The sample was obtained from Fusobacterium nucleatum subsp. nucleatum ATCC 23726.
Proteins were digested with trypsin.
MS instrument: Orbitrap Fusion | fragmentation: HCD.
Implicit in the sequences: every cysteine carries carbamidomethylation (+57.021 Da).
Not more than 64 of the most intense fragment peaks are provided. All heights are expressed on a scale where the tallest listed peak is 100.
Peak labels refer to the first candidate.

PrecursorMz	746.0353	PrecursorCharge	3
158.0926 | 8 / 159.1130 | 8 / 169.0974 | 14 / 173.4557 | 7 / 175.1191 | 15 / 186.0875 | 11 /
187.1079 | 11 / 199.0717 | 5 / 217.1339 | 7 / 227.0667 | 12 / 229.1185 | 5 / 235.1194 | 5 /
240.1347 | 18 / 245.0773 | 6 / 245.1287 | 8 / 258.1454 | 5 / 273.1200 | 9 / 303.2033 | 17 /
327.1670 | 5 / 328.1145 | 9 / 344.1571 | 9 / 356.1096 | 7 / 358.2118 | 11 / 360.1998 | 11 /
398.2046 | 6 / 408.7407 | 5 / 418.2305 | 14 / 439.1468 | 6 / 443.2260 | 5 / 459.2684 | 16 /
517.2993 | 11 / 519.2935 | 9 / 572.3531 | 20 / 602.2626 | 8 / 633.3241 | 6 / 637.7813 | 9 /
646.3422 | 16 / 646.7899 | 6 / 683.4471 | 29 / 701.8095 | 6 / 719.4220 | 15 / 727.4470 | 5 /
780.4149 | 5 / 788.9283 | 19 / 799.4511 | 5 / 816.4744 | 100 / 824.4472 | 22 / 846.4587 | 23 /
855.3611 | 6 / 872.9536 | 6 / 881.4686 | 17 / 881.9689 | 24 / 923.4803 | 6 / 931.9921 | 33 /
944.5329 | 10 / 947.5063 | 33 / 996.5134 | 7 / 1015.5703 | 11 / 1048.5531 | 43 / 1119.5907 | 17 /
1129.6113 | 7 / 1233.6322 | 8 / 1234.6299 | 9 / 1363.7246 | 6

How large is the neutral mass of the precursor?
2235.084 Da, calculated as (m/z − 1.00728) × 3.

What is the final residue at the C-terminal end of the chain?
Arginine [R].

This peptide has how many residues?
21 amino acid residues.

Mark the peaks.
175.1191 y1; 360.1998 y4; 459.2684 y5; 572.3531 y6; 719.4220 y7; 816.4744 y8; 408.7407 y8++; 944.5329 y9; 1015.5703 y10; 1129.6113 y11; 1363.7246 y13; 788.9283 y15++; 824.4472 y16++; 881.4686 y17++; 931.9921 y18++; 996.5134 y19++; 245.0773 b2; 646.7899 b12++; 158.0926 y1-NH3; 799.4511 y8-NH3; 780.4149 y15-NH3++; 872.9536 y17-NH3++; 923.4803 y18-NH3++; 227.0667 b2-H2O; 356.1096 b3-H2O; 855.3611 b8-H2O; 602.2626 b11-H2O++; 637.7813 b12-H2O++; 701.8095 b13-H2O++; 186.0875 internal NA; 217.1339 internal PF-CO; 235.1194 internal PH; 245.1287 internal PF; 344.1571 internal TNAG; 358.2118 internal PFL; 881.9689 y17++ isotope

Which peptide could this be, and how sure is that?
EN(+0.98)ETNAGRPHNAQPFLVGGAR
Probability correct: 98%
Lower-ranked matches: none

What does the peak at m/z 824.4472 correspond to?
That peak, m/z 824.4472, is y16++: the last 16 residues (AGRPHNAQPFLVGGAR), charge 2+.

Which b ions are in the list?
b2 and b12.